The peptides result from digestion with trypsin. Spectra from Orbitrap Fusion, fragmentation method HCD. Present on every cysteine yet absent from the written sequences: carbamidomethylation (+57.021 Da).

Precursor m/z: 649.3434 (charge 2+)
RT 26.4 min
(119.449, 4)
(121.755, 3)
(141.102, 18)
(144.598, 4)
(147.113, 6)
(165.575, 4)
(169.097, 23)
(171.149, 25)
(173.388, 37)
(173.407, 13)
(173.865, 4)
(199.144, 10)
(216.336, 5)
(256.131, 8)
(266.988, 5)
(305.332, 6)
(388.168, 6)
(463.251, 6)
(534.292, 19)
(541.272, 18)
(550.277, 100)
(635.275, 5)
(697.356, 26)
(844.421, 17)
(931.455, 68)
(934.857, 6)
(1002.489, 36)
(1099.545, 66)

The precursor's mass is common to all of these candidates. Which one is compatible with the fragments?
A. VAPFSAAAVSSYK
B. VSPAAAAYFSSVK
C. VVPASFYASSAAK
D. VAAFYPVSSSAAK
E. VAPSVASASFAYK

C, that is, VVPASFYASSAAK. Ion types: b and y; matched: 1 for A, 1 for B, 10 for C, 3 for D and 2 for E.

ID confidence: 0.99
Labelled peaks: 147.11 = y1, 463.25 = y5, 534.29 = y6, 697.36 = y7, 844.42 = y8, 931.46 = y9, 1002.49 = y10, 1099.55 = y11, 550.28 = y11^2, 199.14 = b2, 541.27 = y11-18^2, 171.15 = a2, 141.10 = PA-28 internal, 169.10 = PA internal, 256.13 = PAS internal